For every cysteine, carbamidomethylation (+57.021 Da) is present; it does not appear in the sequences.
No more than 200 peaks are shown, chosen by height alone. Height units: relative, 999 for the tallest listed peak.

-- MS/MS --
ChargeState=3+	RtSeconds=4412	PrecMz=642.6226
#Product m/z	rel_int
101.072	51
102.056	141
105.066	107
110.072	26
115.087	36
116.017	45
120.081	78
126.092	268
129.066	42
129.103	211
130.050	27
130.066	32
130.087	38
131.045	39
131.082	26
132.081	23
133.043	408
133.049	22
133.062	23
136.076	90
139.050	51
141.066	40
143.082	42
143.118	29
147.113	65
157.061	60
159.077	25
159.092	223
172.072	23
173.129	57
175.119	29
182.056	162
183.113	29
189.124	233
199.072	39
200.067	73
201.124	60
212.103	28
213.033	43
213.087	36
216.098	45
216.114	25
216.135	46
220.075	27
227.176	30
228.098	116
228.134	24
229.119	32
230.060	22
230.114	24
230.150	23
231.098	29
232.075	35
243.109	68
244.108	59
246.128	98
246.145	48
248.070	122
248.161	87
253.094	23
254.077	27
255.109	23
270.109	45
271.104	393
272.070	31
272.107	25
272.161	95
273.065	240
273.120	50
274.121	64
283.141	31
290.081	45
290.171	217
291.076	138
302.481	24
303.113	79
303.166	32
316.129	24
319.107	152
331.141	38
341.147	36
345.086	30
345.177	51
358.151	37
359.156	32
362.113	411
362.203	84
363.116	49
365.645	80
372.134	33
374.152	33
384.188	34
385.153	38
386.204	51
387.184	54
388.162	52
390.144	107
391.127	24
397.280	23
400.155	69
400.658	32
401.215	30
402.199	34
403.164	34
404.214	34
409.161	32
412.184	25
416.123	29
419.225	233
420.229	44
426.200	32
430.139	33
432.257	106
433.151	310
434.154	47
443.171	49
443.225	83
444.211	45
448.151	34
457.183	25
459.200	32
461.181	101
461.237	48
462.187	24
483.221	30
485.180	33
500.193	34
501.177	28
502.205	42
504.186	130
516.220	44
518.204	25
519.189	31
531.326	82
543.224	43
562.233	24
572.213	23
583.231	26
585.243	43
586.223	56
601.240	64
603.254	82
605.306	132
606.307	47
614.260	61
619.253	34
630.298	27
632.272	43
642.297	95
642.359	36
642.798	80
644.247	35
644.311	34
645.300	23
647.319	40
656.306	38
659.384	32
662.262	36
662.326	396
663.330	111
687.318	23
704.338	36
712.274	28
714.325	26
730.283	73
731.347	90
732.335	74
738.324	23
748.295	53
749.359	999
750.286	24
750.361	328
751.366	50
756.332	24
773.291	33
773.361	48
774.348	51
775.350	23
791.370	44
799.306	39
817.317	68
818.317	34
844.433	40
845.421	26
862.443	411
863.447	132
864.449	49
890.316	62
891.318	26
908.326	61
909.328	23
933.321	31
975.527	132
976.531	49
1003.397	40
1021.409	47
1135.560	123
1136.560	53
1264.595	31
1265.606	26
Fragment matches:
- y1, 147.113
- y2, 248.161
- y3, 362.203
- y4, 419.225
- y5, 605.306
- y6, 662.326
- y7, 749.359
- y8, 862.443
- y9, 975.527
- y10, 1135.560
- y11, 1264.595
- b1, 131.045
- b2, 291.076
- b3, 362.113
- b4, 433.151
- b5, 504.186
- b7, 662.262
- y1-18, 129.103
- y1-17, 130.087
- y2-18, 230.150
- y3-17, 345.177
- y4-18, 401.215
- y4-17, 402.199
- y6-18, 644.311
- y6-17, 645.300
- y7-18, 731.347
- y7-17, 732.335
- y8-18, 844.433
- y8-17, 845.421
- b2-18, 273.065
- b7-18, 644.247
- b8-18, 773.291
- b9-18, 933.321
- int. AG-28, 101.072
- int. AA-28, 115.087
- int. AG, 129.066
- int. GT-28, 131.082
- int. GT-18, 141.066
- int. AA, 143.082
- int. GT, 159.077
- int. GN, 172.072
- int. IS-28, 173.129
- int. IS-18, 183.113
- int. IS, 201.124
- int. AGT-18, 212.103
- int. TE-18, 213.087
- int. NT, 216.098
- int. GW-28, 216.114
- int. LI, 227.176
- int. AGT, 230.114
- int. TE, 231.098
- int. CA, 232.075
- int. GW, 244.108
- int. CL-28, 246.128
- int. GNT-18, 255.109
- int. EC-18, 272.070
- int. GNT, 273.120
- int. CL, 274.121
- int. EC, 290.081
- int. CAA, 303.113
- int. SGW, 331.141
- int. WGN, 358.151
- int. AGTE, 359.156
- int. CAAA, 374.152
- int. ECL-18, 385.153
- int. SGWG, 388.162
- int. TEC, 391.127
- int. ECL, 403.164
- int. GTEC, 448.151
- int. WGNT, 459.200
- imm(E), 102.056
- imm(C(cam)), 133.043
- imm(W), 159.092
- b3 iso1, 363.116
- y4 iso1, 420.229
- b4 iso1, 434.154
- y5 iso1, 606.307
- y6 iso1, 663.330
- y7 iso1, 750.361
- y7 iso2, 751.366
- y8 iso1, 863.447
- y8 iso2, 864.449
- y9 iso1, 976.531
- y10 iso1, 1136.560
- y11 iso1, 1265.606
Top hit: (carb)-SCAAAGTECLISGWGNTK
Probability correct: 85%
Other contenders: another sequence or form (15%)
Chemical formula: C78H124N24O29S2 | Monoisotopic mass: 1924.8407 Da | Matched intensity: 56% | Cleavages seen: 16 of 17 | Protein match: Trypsin (P00761) | Taxon: Sus scrofa | Residues whose order the peaks leave open: G6-T7

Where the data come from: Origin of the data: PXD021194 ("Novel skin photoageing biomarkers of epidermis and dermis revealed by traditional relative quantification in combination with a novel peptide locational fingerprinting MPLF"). The sample is from Homo sapiens. Experimental condition: material: skin epidermis. Proteins were proteolysed with trypsin. Mass spectrometer Q Exactive, fragmentation HCD.